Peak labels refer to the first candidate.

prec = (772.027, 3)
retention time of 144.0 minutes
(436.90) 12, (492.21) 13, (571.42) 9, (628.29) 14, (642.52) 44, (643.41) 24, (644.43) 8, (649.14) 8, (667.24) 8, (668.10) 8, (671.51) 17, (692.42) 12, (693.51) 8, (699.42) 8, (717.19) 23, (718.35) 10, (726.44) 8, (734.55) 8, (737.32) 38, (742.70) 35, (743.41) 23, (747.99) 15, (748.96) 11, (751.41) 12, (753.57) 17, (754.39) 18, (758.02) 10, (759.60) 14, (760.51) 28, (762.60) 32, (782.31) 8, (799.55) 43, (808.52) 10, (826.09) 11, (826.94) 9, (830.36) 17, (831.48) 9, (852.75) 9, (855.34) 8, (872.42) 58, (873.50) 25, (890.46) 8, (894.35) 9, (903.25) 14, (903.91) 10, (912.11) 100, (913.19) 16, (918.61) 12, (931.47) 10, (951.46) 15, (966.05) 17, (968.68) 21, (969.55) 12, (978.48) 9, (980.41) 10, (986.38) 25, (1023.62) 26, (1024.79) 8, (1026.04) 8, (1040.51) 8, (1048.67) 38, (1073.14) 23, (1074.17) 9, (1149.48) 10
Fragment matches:
* 571.42 = y5
* 628.29 = y6 +G
* 872.42 = y8 +PF
* 436.90 = y8²⁺
* 986.38 = y9 +N
* 1149.48 = y10 +Y
* 649.14 = y11²⁺ +F
* 692.42 = y12²⁺ +S
* 742.70 = y13²⁺ +T
* 799.55 = y14²⁺ +L
* 912.11 = y17²⁺ +PGA
* 968.68 = y18²⁺ +L
* 1048.67 = y19²⁺ +C[Carbamidomethyl]
* 492.21 = b4
* 717.19 = b7 +PGA
* 830.36 = b8 +L
* 931.47 = b9 +T
* 855.34 = y8-NH3
* 1026.04 = b19-H2O²⁺
* 718.35 = b7 isotope
* 831.48 = b8 isotope
* 873.50 = y8 isotope
Top candidate: SMC[Carbamidomethyl]LPGALTSFYNPFGNNPAR
Probability correct: 0.99
Runners-up: n/a
Mods: carbamidomethylation on C3 | Formula: C102H152N28O30S2 | Calculated mass: 2313.0671 Da | Matched intensity: 45% | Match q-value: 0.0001 | Measured neutral mass: 2313.059 Da | Stretches of unproven order: S1-M2, P5-A7, P14-F15, N17-R21

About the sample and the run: Source organism: Magallana gigas. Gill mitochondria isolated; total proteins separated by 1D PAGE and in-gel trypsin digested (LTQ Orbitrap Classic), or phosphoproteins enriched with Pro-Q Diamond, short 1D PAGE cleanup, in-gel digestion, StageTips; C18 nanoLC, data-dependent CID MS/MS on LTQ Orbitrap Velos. Experimental condition: material: gill mitochondria; extract: phosphoprotein-enriched mitochondrial proteins. Proteins were cut into peptides with trypsin. Spectra were acquired by CID fragmentation. The fragment scans are low resolution (about ±0.5 m/z).